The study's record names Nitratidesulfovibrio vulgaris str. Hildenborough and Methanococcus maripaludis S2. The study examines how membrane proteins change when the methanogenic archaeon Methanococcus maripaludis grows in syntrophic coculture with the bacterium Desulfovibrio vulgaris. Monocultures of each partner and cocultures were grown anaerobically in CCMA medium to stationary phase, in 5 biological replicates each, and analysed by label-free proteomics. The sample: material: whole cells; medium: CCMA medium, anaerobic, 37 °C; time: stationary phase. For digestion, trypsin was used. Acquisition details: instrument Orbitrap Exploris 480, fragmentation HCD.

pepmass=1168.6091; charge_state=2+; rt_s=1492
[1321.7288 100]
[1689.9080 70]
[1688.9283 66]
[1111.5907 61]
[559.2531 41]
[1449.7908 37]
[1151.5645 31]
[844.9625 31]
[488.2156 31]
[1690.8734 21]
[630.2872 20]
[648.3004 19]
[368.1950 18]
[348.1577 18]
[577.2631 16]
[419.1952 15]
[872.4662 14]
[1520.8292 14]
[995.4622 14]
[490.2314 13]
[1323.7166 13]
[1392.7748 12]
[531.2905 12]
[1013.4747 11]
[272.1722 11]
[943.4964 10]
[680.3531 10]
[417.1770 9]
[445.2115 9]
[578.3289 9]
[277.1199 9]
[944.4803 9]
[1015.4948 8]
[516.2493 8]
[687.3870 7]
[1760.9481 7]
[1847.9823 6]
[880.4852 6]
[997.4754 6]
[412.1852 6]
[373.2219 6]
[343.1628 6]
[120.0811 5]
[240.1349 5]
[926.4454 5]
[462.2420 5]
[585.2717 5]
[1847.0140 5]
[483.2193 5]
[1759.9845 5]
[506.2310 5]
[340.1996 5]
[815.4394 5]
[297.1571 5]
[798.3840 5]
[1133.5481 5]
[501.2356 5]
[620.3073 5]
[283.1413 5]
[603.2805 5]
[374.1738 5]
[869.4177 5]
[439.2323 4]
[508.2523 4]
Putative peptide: FEAAASAPAAGAPLPAAGGAGVSATPR (confidence 99%)
Mods: none
Formula: C102H162N30O33
Theoretical neutral mass: 2335.1921 Da
Share of listed intensity explained: 66%
Backbone bonds with an ion: 18 of 26
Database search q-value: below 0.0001
Source protein: Uncharacterized protein (DVU_1005, Q72DC4)
Location: 379-405
Neutral mass: 2335.204 Da
Ions assigned:
y2 272.1722
y3 373.2219
y5 531.2905
y7 687.3870
y9 815.4394
y10 872.4662
y11 943.4964
y13 1111.5907
y15 1321.7288
y16 1392.7748
y17 1449.7908
y18 1520.8292
y20 1688.9283
y20++ 844.9625
y21++ 880.4852
y22 1847.0140
b2 277.1199
b3 348.1577
b4 419.1952
b5 490.2314
b6 577.2631
b7 648.3004
b12 1015.4948
b6-H2O 559.2531
b7-H2O 630.2872
b9-H2O 798.3840
b10-H2O 869.4177
b11-H2O 926.4454
b12-H2O 997.4754
a7 620.3073
APA internal 240.1349
PAAG internal 297.1571
EAAA internal 343.1628
PAAGA internal 368.1950
immonium F 120.0811